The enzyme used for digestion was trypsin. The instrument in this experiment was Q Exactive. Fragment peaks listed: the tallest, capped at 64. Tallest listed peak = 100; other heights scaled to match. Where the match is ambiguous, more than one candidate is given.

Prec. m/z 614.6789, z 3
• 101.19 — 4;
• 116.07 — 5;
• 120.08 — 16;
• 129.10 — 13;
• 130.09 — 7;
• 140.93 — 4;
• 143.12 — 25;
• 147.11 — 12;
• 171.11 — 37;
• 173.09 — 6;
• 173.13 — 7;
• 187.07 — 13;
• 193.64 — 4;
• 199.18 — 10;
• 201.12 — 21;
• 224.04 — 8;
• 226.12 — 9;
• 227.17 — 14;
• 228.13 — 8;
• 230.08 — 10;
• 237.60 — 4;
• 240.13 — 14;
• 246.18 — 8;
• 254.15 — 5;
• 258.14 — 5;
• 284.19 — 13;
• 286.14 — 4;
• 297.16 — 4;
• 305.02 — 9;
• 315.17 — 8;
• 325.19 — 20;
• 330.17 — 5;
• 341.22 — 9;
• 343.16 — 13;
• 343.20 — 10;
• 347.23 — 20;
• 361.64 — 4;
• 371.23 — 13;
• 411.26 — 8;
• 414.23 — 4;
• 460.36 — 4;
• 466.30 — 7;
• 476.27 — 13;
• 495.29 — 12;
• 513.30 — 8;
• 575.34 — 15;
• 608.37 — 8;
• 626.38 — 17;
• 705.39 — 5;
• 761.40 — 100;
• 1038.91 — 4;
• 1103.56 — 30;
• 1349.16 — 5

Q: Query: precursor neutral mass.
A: Result 1841.015 Da; calc: (m/z − 1.00728) × 3.

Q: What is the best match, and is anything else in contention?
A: VATAIGLLGGDIGEVETVK [high]

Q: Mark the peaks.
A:
ion	m/z
y7	761.40
b2	171.11
y11	1103.56
a2	143.12
internal TV	201.12
b4-H2O	325.19
y3	347.23
b7	626.38
y5	575.34
internal LL	227.17
internal LGGD	343.16
y4	476.27
y1-H2O	129.10
internal GE	187.07
internal IGL	284.19
b6-H2O	495.29
y1	147.11
internal LL-CO	199.18
b4	343.20
internal GGD	230.08
internal GLLG	341.22
internal LGG	228.13
b7-H2O	608.37
b6	513.30
y2	246.18
y1-NH3	130.09
internal TV-CO	173.13
internal AT	173.09
internal VET	330.17
b3-H2O	254.15
internal GDI	286.14

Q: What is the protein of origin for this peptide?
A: NAD-dependent malic enzyme 1 (mleA, P54572), residues 24 to 42.

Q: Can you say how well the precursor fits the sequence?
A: Taking 614.6788 as the calculated m/z, the error equals +0.2 ppm.

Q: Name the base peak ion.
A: At m/z 761.40: y7, corresponding to the last 7 residues (GEVETVK), charge 1+.

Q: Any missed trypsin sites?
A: None.